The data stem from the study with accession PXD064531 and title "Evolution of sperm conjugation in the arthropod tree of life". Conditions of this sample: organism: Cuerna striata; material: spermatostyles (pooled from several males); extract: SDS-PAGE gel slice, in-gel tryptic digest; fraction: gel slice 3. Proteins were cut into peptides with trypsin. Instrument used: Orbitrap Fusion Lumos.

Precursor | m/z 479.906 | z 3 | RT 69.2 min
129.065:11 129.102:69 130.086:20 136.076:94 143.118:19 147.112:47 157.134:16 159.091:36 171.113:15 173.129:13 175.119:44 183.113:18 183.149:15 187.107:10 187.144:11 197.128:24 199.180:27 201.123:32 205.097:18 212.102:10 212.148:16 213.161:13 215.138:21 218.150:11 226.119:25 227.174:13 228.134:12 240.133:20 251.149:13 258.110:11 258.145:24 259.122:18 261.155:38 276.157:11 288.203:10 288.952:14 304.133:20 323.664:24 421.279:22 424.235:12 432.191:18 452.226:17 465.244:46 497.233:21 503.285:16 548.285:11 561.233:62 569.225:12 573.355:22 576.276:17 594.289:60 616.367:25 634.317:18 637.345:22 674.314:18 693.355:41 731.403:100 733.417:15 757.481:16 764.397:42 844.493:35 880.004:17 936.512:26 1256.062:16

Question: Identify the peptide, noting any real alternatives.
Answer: M(ox)GVQEIAVEGFNK, probability 99%

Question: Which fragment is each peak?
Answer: 129.102 is y1-H2O+, 130.086 is y1-NH3+, 147.112 is y1+, 240.133 is b3-CH4SO+, 261.155 is y2+, 304.133 is b3+, 432.191 is b4+, 465.244 is y4+, 497.233 is b5-CH4SO+, 561.233 is b5+, 576.276 is y5-H2O+, 594.289 is y5+, 674.314 is b6+, 693.355 is y6+, 764.397 is y7+

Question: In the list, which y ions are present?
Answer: y1, y2, y4, y5, y6 and y7.